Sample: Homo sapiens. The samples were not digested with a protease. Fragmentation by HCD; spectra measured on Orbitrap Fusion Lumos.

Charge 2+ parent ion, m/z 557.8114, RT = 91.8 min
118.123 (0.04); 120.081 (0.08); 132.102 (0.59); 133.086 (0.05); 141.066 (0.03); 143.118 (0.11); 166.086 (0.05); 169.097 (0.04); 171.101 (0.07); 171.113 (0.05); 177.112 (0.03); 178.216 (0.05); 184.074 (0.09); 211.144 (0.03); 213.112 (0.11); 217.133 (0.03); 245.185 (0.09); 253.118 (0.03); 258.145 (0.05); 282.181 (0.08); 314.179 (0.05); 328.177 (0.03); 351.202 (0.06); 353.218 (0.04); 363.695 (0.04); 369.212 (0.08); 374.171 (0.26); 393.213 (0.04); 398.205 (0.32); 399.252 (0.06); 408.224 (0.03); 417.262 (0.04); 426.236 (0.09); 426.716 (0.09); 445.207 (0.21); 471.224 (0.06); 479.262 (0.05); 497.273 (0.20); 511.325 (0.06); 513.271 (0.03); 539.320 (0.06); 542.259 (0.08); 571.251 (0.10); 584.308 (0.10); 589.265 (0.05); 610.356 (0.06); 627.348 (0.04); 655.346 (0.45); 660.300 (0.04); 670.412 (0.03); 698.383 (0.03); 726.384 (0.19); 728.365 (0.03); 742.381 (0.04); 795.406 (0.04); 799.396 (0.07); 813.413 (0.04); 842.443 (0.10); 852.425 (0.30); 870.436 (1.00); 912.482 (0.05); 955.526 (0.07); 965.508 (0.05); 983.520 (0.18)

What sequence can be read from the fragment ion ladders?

Converting the precursor at m/z 557.8114 (2+) to neutral mass gives 1113.608 Da.

y ions: C-terminus first, starting mass water plus a proton (19.018):
y1 132.102: +113.084 = L/I
y2 245.185: +113.083 = L/I
y 670.412: +425.227 = an unassigned stretch
MH+ exceeds the last y ion by 444.20, corresponding to an unassigned stretch

The b-ion series, read from the N-terminus, with a start of 1.007 (one proton):
b2 169.097: +168.090 = a gap that fits A + P (order open)
b4 445.207: +276.110 = a gap that fits E + F (order open)
b5 542.259: +97.052 = P
b6 655.346: +113.087 = L/I
b7 726.384: +71.038 = A
b8 813.413: +87.029 = S
b9 870.436: +57.023 = G
b10 983.520: +113.084 = L/I
From: last b ion; to: whole peptide (MH+ - H2O); difference: 113.08 = L/I

These steps get as far as <168.090><276.110>PLASGLL, leaving the gaps open. Any L could be I.

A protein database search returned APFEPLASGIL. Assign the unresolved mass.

168.090 = AP (calculated 168.090)
276.110 = FE (calculated 276.111)
Total: 1113.607 Da calculated, 1113.608 Da from the precursor.

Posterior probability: 0.98
Peak identities: 120.081 (immonium F) | 132.102 (y1) | 143.118 (internal-GI-CO) | 169.097 (b2) | 171.113 (internal-GI) | 211.144 (internal-PL) | 245.185 (y2) | 258.145 (internal-SGI) | 282.181 (internal-PLA) | 369.212 (internal-PLAS) | 374.171 (internal-PFE) | 426.236 (internal-PLASG) | 445.207 (b4) | 471.224 (internal-PFEP) | 539.320 (internal-PLASGI) | 542.259 (b5) | 584.308 (internal-PFEPL) | 627.348 (a6) | 655.346 (b6) | 670.412 (y7) | 698.383 (a7) | 726.384 (b7) | 795.406 (b8-H2O) | 813.413 (b8) | 842.443 (a9) | 852.425 (b9-H2O) | 870.436 (b9) | 955.526 (a10) | 965.508 (b10-H2O) | 983.520 (b10)